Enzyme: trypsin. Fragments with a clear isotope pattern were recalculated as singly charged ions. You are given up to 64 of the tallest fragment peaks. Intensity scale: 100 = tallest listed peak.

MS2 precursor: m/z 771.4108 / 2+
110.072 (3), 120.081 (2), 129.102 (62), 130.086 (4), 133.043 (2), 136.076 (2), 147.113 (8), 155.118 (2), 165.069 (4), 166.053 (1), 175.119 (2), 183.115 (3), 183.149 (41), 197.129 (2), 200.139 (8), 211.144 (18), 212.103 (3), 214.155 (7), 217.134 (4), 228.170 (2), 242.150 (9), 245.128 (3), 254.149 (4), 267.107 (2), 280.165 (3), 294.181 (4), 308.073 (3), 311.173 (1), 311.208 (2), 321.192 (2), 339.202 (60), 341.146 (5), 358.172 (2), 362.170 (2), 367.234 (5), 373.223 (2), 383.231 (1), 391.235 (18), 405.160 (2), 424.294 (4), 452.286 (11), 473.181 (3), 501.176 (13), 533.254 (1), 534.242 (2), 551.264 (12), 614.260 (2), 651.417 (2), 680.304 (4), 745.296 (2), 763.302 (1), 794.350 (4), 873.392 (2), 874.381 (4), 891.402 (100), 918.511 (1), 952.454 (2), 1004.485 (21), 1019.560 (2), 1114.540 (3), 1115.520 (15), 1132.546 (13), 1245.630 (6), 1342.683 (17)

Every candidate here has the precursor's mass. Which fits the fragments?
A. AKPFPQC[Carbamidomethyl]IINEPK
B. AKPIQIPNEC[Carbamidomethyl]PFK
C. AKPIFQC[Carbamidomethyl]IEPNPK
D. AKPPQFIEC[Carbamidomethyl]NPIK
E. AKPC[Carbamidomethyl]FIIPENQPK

B, that is, AKPIQIPNEC[Carbamidomethyl]PFK.

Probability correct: 99%
What each peak is: 891.402 -> y7; 129.102 -> y1-H2O; 339.202 -> int(PIQ); 183.149 -> int(PI-CO); 1004.485 -> y8; 391.235 -> y3; 211.144 -> int(PI); 1342.683 -> y11; 1115.520 -> y9-NH3; 501.176 -> int(PNEC[Carbamidomethyl]); 1132.546 -> y9; 551.264 -> y4; 452.286 -> int(PIQI); 242.150 -> int(IQ); 147.113 -> y1; 200.139 -> b2; 214.155 -> int(IQ-CO); 1245.630 -> y10; 341.146 -> int(PNE); 874.381 -> y7-NH3; 794.350 -> y6; 130.086 -> y1-NH3; 294.181 -> y2; 680.304 -> y5; 217.134 -> int(PF-CO); 212.103 -> int(PN); 245.128 -> int(PF); 1114.540 -> y9-H2O; 280.165 -> b3-NH3; 183.115 -> b2-NH3; 745.296 -> int(PNEC[Carbamidomethyl]PF); 534.242 -> y4-NH3; 133.043 -> imm(C(cam)); 651.417 -> b6; 120.081 -> imm(F); 373.223 -> y3-H2O; 405.160 -> int(C[Carbamidomethyl]PF); 873.392 -> y7-H2O; 533.254 -> y4-H2O